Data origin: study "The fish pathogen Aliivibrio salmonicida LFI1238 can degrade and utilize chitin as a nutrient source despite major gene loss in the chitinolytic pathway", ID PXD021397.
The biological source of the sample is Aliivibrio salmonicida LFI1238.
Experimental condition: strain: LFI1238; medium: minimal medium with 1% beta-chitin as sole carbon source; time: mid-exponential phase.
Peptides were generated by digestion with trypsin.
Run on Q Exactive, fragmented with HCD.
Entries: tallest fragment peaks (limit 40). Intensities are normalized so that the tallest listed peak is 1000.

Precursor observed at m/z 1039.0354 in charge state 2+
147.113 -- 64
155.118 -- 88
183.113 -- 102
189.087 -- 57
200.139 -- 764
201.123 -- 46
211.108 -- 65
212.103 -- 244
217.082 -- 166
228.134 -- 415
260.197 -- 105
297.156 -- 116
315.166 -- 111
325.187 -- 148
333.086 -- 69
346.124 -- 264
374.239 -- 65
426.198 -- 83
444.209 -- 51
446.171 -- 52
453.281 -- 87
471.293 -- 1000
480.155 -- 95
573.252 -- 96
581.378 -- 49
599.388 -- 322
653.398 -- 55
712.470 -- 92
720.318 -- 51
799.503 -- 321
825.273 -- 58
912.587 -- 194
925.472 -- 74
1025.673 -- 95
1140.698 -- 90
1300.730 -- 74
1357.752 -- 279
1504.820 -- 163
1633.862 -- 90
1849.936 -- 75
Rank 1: NISEEFGC[Carbamidomethyl]DIISLKPNIK, probability 0.99
PTMs: carbamidomethylation on C8; Calculated mass: 2076.0561 Da; Precursor error: +0.1 ppm; Intensity explained: 96%; From protein: Putative outer membrane protein (VSAL_I0165, B6EPC2); Protein positions: 109-126; Neutral mass: 2076.056 Da; Stretches of unproven order: N1-I2
Fragment annotation:
y1 147.113
y2 260.197
y3 374.239
y4 471.293
y5 599.388
y6 712.470
y7 799.503
y8 912.587
y9 1025.673
y10 1140.698
y11 1300.730
y12 1357.752
y13 1504.820
y14 1633.862
y16 1849.936
y16++ 925.472
b2 228.134
b3 315.166
b4 444.209
b5 573.252
b6 720.318
y4-H2O 453.281
b2-NH3 211.108
b3-H2O 297.156
b4-H2O 426.198
a2 200.139
int. IS-H2O 183.113
int. SE-CO 189.087
int. IS 201.123
int. PN 212.103
int. SE 217.082
int. PNI 325.187
int. GC[Carbamidomethyl]D 333.086
int. SEE 346.124
int. GC[Carbamidomethyl]DI 446.171
int. FGC[Carbamidomethyl]D 480.155